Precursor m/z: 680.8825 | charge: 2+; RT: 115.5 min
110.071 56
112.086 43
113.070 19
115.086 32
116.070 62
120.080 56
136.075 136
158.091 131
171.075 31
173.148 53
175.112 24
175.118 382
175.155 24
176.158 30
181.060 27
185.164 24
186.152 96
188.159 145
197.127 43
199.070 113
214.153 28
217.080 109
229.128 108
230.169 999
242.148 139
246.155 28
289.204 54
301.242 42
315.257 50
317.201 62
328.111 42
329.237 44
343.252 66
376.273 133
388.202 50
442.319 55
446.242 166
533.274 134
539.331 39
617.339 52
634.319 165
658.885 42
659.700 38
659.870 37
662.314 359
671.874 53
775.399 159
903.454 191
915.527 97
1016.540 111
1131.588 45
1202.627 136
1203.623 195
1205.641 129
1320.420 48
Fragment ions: 175.118 y1, 246.155 y2, 915.527 y8, 317.201 b1, 446.242 b2, 533.274 b3, 662.314 b4, 775.399 b5, 903.454 b6, 1016.540 b7, 158.091 y1-NH3, 229.128 y2-NH3, 289.204 a1, 634.319 a4, 671.874 p-H2O^2, 112.086 imm. R-NH3, 230.169 intact tag
Putative peptide: (tmt)-SESELQLVAR
Chance of being right: 99%
Close rivals: none
Modified residues: a TMT 6/10/11-plex tag on the N-terminus
Chemical formula: C55[13C]4H102N15[15N]O20
Calculated mass: 1359.7561 Da
Cleavages seen: 9 of 9

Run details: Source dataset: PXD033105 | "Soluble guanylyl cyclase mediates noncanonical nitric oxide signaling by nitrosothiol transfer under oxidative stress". The study covers Mus musculus and Rattus norvegicus. The proteins were cleaved with trypsin. The instrument in this experiment was Q Exactive HF.